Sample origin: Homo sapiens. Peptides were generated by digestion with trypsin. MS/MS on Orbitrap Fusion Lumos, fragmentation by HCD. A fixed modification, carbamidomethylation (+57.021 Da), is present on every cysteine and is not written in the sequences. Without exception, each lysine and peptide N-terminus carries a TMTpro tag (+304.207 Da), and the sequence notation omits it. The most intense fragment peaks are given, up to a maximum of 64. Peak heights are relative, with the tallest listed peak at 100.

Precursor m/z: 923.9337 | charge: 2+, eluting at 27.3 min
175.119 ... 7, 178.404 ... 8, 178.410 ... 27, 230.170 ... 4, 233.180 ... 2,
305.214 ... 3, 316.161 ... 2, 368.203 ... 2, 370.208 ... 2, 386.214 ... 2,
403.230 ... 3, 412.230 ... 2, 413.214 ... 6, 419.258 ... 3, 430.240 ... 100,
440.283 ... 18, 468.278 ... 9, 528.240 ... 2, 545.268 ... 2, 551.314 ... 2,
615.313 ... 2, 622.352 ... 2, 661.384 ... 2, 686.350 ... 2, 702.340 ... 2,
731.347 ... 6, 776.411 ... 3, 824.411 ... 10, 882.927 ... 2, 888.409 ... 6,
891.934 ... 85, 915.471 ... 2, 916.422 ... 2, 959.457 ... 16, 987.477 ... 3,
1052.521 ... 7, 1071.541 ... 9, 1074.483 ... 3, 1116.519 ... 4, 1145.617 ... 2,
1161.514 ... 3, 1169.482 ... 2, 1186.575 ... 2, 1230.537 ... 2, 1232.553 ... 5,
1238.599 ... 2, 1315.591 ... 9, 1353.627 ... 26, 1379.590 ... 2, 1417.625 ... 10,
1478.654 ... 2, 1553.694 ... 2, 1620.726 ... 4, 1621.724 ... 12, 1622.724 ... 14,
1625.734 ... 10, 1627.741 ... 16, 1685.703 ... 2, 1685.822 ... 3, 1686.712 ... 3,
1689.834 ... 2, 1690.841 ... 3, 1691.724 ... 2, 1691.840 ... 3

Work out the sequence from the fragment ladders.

Precursor m/z 923.9337, charge 2+, neutral mass 1845.853 Da.

y series, C-terminal residue first, counted from water plus a proton (19.018):
y1 175.119: +156.101 = R
y? 430.240: +255.121 = an unassigned stretch
y? 545.268: +115.028 = D
y? 731.347: +186.079 = W
y? 959.457: +228.110 = perhaps D + L/I, or E + V, or M + P (order unknown)
y? 1074.483: +115.026 = D
y? 1161.514: +87.031 = S
y? 1232.553: +71.039 = A
y? 1379.590: +147.037 = M(+15.99)
Gap from the last y ion to MH+: 467.27 = Y with the terminal +304.21

b ladder, starting at 1.007 for a proton, read from the N-terminus:
b1 468.278: +467.271 = Y with the terminal +304.21
b2 615.313: +147.035 = M(+15.99)
b3 686.350: +71.037 = A
b5 888.409: +202.059 = perhaps A + M, or D + S (order unknown)
b6 987.477: +99.068 = V
b7 1116.519: +129.042 = E
b9 1417.625: +301.106 = perhaps D + W (order unknown)

Partial sequence: YM[+15.9949]ASDVEWD<255.121>R.

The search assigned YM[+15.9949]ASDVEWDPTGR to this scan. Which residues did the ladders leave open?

255.121: PTG, 255.122 by calculation
Total: 1845.853 Da calculated, 1845.853 Da from the precursor.

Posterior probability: 0.99
Assigned peaks: y4 = 430.240 | precursor-CH4SO^2 = 891.934 | b9-CH4SO = 1353.627 | a1 = 440.283 | y8 = 959.457 | b9 = 1417.625 | b5-CH4SO = 824.411 | b1 = 468.278 | y12-CH4SO = 1315.591 | y1 = 175.119 | b7-CH4SO = 1052.521 | y4-NH3 = 413.214 | y6 = 731.347 | b5 = 888.409 | y11 = 1232.553 | b7 = 1116.519 | intact tag = 305.214 | y9 = 1074.483 | y10 = 1161.514 | b6 = 987.477 | y4-H2O = 412.230 | b2 = 615.313 | b2-CH4SO = 551.314 | b8-CH4SO = 1238.599 | b3 = 686.350 | y5-NH3 = 528.240 | y5 = 545.268 | y3-NH3 = 316.161 | b3-CH4SO = 622.352 | y12 = 1379.590